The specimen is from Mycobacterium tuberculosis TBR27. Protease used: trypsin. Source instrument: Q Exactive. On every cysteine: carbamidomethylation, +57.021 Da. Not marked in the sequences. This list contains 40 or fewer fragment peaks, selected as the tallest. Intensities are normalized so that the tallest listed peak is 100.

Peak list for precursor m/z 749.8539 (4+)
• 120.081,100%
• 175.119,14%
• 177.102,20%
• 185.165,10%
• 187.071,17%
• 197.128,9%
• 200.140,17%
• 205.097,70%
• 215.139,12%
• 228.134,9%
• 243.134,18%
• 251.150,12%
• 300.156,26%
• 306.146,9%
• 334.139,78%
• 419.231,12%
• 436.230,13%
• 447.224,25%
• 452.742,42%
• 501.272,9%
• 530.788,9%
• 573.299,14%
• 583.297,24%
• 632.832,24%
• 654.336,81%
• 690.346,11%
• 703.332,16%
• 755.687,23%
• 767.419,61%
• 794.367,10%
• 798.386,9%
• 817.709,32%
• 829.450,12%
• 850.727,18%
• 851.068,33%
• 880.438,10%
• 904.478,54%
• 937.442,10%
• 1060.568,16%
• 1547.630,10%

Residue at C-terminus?
R, arginine.

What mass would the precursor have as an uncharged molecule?
Evaluating 4 × (m/z − 1.00728) gives 2995.386 Da.

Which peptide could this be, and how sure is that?
FGELVADTGPHNYTDDGFGVHLAFFNR
Chance of being right: 99%

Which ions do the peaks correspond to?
{"y(1)": 175.12, "y(3)": 436.23, "y(4)": 583.30, "y(5)": 654.34, "y(6)": 767.42, "y(7)": 904.48, "y(7)(2+)": 452.74, "y(9)": 1060.57, "y(9)(2+)": 530.79, "y(11)(2+)": 632.83, "y(12)(2+)": 690.35, "y(14)(2+)": 798.39, "y(20)(3+)": 755.69, "y(22)(3+)": 817.71, "y(23)(3+)": 850.73, "b(2)": 205.10, "b(3)": 334.14, "b(4)": 447.22, "a(2)": 177.10, "a(3)": 306.15, "a(4)": 419.23, "internal GE": 187.07, "internal EL-CO": 215.14, "internal EL": 243.13, "internal HL": 251.15, "internal GEL": 300.16, "Imm-F": 120.08, "y(23)(3+) M+1": 851.07}

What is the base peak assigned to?
At m/z 120.081: Imm-F, corresponding to the immonium ion of phenylalanine.

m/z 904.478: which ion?
The ion y(7) accounts for m/z 904.478: the last 7 residues (HLAFFNR), charge 1+.